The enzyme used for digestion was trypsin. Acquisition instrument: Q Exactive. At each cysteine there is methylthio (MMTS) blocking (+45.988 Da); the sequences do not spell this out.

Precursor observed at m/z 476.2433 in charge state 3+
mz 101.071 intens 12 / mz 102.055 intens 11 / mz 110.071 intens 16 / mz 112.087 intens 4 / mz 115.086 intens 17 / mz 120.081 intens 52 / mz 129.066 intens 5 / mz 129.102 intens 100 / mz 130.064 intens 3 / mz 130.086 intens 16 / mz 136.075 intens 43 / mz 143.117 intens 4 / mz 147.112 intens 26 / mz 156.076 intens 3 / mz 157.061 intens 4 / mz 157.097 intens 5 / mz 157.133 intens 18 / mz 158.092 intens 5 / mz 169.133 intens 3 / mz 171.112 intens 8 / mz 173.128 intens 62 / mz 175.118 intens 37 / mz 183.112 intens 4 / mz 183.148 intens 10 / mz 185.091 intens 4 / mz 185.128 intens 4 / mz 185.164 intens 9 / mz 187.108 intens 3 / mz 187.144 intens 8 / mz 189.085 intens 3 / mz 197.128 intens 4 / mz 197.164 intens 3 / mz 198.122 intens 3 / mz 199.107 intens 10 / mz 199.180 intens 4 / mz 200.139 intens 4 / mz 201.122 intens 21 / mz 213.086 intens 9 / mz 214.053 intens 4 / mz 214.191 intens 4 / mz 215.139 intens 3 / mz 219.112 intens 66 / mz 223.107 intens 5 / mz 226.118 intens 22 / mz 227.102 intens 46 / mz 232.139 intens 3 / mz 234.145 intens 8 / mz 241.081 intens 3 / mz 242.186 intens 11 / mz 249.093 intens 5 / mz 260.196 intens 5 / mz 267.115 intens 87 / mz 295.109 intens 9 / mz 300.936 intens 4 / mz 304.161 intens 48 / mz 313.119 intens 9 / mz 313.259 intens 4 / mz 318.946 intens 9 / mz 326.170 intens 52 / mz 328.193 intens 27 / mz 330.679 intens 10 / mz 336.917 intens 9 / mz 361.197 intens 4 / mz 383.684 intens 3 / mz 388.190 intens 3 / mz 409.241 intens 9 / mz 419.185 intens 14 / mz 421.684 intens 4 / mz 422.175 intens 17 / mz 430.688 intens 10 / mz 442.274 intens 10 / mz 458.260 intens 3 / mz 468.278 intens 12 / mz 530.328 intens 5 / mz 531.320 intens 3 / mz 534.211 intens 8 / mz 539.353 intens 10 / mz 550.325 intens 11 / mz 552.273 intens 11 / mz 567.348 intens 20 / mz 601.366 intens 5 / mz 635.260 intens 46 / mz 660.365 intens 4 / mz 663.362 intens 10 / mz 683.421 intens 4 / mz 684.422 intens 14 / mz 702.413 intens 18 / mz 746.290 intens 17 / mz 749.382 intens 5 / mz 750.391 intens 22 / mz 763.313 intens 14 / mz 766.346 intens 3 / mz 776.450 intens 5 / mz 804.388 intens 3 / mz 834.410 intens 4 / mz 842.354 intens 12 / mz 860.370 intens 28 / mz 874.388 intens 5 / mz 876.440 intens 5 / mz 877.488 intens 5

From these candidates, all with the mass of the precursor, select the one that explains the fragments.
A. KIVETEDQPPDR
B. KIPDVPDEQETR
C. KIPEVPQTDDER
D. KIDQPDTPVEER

Option: C; peptide: KIPEVPQTDDER.

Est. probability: 0.99
Assigned peaks: 175.118 y1; 304.161 y2; 419.185 y3; 534.211 y4; 635.260 y5; 763.313 y6; 860.370 y7; 430.688 y7++; 242.186 b2; 468.278 b4; 567.348 b5; 158.092 y1-NH3; 746.290 y6-NH3; 842.354 y7-H2O; 421.684 y7-H2O++; 422.175 y7-NH3++; 550.325 b5-NH3; 214.191 a2; 539.353 a5; 326.170 PEV internal; 101.071 imm. Q; 102.055 imm. E; 112.087 imm. R-NH3